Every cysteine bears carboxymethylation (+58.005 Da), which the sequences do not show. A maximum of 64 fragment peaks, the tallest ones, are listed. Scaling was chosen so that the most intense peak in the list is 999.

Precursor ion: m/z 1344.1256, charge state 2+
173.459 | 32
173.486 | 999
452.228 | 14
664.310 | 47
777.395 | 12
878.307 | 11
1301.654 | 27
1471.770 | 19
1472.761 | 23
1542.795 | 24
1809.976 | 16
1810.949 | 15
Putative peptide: YFYDQCPAVAGLGPIEQLPDYNR, highly likely, 90%
Mods: only the fixed ones | Calculated monoisotopic mass: 2686.2374 Da | Bond coverage: 7 of 22 | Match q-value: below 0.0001 | Protein match: Cytochrome b-c1 complex subunit 1, mitochondrial (UQCRC1, A0A4X1T0P2) | Observed mass: 2686.237 Da | Residues the ladder does not order: Y1-C6, P7-V9, G11-L12, G13-Q17, P19-D20, Y21-R23
Peaks accounted for:
173.459 | 32 n/a
173.486 | 999 n/a
452.228 | 14 y3+
664.310 | 47 y5+
777.395 | 12 y6+
878.307 | 11 b6+
1301.654 | 27 y11+
1471.770 | 19 y13+
1472.761 | 23 y13+ isotope
1542.795 | 24 y14+
1809.976 | 16 y17+
1810.949 | 15 n/a

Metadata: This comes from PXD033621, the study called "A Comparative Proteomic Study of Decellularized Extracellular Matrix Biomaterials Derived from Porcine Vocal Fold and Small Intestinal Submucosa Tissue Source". The biological source of the sample is Sus scrofa. Experimental condition: material: vocal fold; treatment: decellularized. Proteins were subjected to digestion with trypsin. The instrument was Orbitrap Fusion.